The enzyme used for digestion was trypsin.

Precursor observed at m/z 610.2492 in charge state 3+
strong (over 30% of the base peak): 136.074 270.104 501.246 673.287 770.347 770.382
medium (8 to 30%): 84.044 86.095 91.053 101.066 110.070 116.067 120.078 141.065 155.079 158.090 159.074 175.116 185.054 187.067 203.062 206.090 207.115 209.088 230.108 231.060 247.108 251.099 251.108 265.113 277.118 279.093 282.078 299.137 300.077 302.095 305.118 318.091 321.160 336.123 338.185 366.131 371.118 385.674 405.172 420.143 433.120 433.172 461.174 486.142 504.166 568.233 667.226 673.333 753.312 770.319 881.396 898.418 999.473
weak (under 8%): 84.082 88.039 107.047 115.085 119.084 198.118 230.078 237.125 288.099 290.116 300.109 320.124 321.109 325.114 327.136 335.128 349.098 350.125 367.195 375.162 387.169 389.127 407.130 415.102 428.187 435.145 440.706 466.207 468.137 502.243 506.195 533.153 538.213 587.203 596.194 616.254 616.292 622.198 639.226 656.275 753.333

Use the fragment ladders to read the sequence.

The precursor ion at m/z 610.2492 carries charge 3+, so its neutral mass is 1827.726 Da.

Beginning at water plus a proton (19.018), read the y ions from the C-terminus:
y1 175.116: +156.098 = R
y2 338.185: +163.069 = Y
y3 501.246: +163.061 = Y
y4 616.254: +115.008 = D
y5 673.287: +57.033 = G
y6 770.347: +97.060 = P
y7 898.418: +128.071 = Q
y8 999.473: +101.055 = T
MH+ exceeds the last y ion by 829.26, corresponding to a gap, not read here

The b series goes from the N-terminus, and its starting value is a proton (1.007):
b ion 187.067: +186.060 = a gap consistent with W, or A + D, or E + G
b ion 302.095: +115.028 = D
b ion 389.127: +87.032 = S
b ion 504.166: +115.039 = D
b ion 667.226: +163.060 = Y

Given the precursor mass, the b ion at 667.226 and the y ion at 999.473 break bonds that are 163.04 apart: Y

Combined: <186.060>DSDYYTQPGDYYR. These steps give only the mass of each gap.

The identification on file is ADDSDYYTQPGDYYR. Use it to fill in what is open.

- AD: calculated 186.064, observed 186.060
Whole peptide: calculated 1827.722 Da, measured 1827.726.

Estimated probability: 99%
Fragment matches: 84.04 immonium Q-NH3, 88.04 immonium D, 136.07 immonium Y, 158.09 y1-NH3, 159.07 a2, 175.12 y1, 187.07 b2, 270.10 internal PGD, 300.08 internal DDS-H2O, 302.10 b3, 318.09 internal DDS, 321.16 y2-NH3, 336.12 internal GDY, 338.19 y2, 366.13 internal SDY, 371.12 b4-H2O, 385.67 y6++, 389.13 b4, 433.12 internal DDSD, 433.17 internal PGDY, 440.71 y7-H2O++, 486.14 b5-H2O, 501.25 y3, 502.24 y3 M+1, 504.17 b5, 616.25 y4, 639.23 a6, 656.28 y5-NH3, 667.23 b6, 673.29 y5, 753.31 y6-NH3, 770.35 y6, 881.40 y7-NH3, 898.42 y7, 999.47 y8